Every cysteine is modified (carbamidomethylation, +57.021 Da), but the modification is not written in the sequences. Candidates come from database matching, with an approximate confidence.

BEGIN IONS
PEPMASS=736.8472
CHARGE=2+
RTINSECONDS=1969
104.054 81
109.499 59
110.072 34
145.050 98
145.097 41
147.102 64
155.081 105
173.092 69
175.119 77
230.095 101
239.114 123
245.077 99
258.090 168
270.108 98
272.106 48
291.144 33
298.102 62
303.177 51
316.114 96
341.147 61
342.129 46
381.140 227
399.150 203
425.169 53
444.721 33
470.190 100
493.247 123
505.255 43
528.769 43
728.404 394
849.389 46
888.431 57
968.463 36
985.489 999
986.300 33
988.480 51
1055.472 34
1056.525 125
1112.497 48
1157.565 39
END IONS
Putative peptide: EDATAPCPSQLGAR
Confidence in the match: high, 99%
PTMs: only the fixed ones | Chemical formula: C59H97N19O23S | Bonds covered: 8 of 13 | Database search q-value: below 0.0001 | Species: Chlamydomonas reinhardtii | Measured neutral mass: 1471.680 Da
Annotated peaks: {"y1": 175.119, "y3": 303.177, "y7": 728.404, "y8": 888.431, "y8++": 444.721, "y9": 985.489, "y9++": 493.247, "y10": 1056.525, "y10++": 528.769, "y11": 1157.565, "b2": 245.077, "b3": 316.114, "y9-NH3": 968.463, "b3-H2O": 298.102, "b4-H2O": 399.150, "b5-H2O": 470.190, "internal-AT-CO": 145.097, "internal-AT-H2O": 155.081, "internal-AT": 173.092, "internal-PC-CO": 230.095, "internal-PC": 258.090}

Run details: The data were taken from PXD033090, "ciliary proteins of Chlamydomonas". Source species: Chlamydomonas reinhardtii. Sample details: strain: 21gr (CC-1690, mt+); genotype: wild type; material: cilia. Digest: trypsin. Note that the data were acquired on Q Exactive HF with HCD fragmentation.